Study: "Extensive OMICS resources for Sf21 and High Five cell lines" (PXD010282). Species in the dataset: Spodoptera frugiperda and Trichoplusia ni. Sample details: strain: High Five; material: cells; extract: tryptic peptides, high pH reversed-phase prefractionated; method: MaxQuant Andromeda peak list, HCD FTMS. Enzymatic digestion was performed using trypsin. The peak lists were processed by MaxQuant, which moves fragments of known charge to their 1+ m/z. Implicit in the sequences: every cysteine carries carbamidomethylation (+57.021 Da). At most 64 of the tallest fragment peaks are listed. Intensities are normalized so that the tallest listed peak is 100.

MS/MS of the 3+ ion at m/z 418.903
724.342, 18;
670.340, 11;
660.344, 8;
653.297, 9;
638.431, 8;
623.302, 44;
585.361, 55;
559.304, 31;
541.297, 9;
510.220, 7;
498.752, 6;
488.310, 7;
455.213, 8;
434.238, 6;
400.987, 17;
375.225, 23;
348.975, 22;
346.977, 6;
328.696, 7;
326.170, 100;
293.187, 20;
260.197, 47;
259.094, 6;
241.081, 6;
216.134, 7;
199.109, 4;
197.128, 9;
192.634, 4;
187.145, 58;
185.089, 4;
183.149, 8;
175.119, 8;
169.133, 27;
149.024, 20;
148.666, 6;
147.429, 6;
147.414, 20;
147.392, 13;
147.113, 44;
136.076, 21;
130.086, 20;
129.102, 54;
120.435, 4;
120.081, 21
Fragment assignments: 147.113: y1+ +K | 260.197: y2+ +I | 375.225: y3+ +D | 488.310: y4+ +I | 585.361: y5+ +P | 293.187: y5++ | 216.134: b2+ +SK | 541.297: b5+ +PVE | 670.340: b6+ +E | 129.102: y1-H2O+ | 130.086: y1-NH3+ | 199.109: b2-NH3+ | 326.170: int. PVE | 455.213: int. PVEE
Interpretation: SKPVEEPIDIK, probability 0.99
Modifications: none
Calculated monoisotopic mass: 1253.6867 Da
Share of listed intensity explained: 49%
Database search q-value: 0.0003
Measured neutral mass: 1253.687 Da
Order not fixed by the main ion series: S1-K2, P3-E5